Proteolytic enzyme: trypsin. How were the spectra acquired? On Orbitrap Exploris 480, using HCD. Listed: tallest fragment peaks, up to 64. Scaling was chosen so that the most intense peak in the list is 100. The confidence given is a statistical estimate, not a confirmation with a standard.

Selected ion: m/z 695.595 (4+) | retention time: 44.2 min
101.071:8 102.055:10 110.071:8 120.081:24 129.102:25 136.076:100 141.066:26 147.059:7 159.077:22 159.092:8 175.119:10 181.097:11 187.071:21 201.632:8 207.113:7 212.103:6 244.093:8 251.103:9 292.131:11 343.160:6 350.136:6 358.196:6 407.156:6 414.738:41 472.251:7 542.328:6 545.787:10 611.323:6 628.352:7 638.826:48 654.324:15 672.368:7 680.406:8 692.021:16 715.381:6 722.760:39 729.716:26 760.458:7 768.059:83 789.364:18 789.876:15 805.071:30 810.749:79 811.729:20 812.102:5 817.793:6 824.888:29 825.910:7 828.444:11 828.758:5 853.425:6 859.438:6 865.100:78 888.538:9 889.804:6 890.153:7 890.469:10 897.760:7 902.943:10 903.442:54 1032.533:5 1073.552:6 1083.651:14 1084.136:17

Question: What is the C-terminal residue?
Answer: Arginine (R)

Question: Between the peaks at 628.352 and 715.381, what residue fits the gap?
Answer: Peak-to-peak difference 87.029; matches serine (S), residue mass 87.032.

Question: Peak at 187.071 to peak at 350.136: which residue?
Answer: The gap comes to 163.065. The residue that fits is tyrosine (Y), residue mass 163.063.

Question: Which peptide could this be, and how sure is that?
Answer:
  ADYQDLIRGVAGEDWFDISPEARR, 99%

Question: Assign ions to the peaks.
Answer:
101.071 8 imm. Q
102.055 10 imm. E
110.071 8 unassigned
120.081 24 imm. F
129.102 25 unassigned
136.076 100 imm. Y
141.066 26 unassigned
147.059 7 unassigned
159.077 22 a2
159.092 8 imm. W
175.119 10 y1
181.097 11 unassigned
187.071 21 b2
201.632 8 y3²⁺
207.113 7 unassigned
212.103 6 unassigned
244.093 8 int. QD
251.103 9 unassigned
292.131 11 int. YQ
343.160 6 unassigned
350.136 6 b3
358.196 6 y6²⁺
407.156 6 int. DYQ
414.738 41 y7²⁺
472.251 7 y8²⁺
542.328 6 unassigned
545.787 10 y9²⁺
611.323 6 y5-NH3
628.352 7 y5
638.826 48 y10²⁺
654.324 15 y17³⁺
672.368 7 unassigned
680.406 8 unassigned
692.021 16 y18³⁺
715.381 6 y6
722.760 39 unassigned
729.716 26 y19³⁺
760.458 7 unassigned
768.059 83 y20³⁺
789.364 18 unassigned
789.876 15 unassigned
805.071 30 unassigned
810.749 79 y21³⁺
811.729 20 unassigned
812.102 5 unassigned
817.793 6 unassigned
824.888 29 y14²⁺
825.910 7 unassigned
828.444 11 unassigned
828.758 5 unassigned
853.425 6 unassigned
859.438 6 unassigned
865.100 78 y22³⁺
888.538 9 unassigned
889.804 6 unassigned
890.153 7 unassigned
890.469 10 unassigned
897.760 7 unassigned
902.943 10 y16²⁺
903.442 54 y23³⁺
1032.533 5 unassigned
1073.552 6 unassigned
1083.651 14 unassigned
1084.136 17 unassigned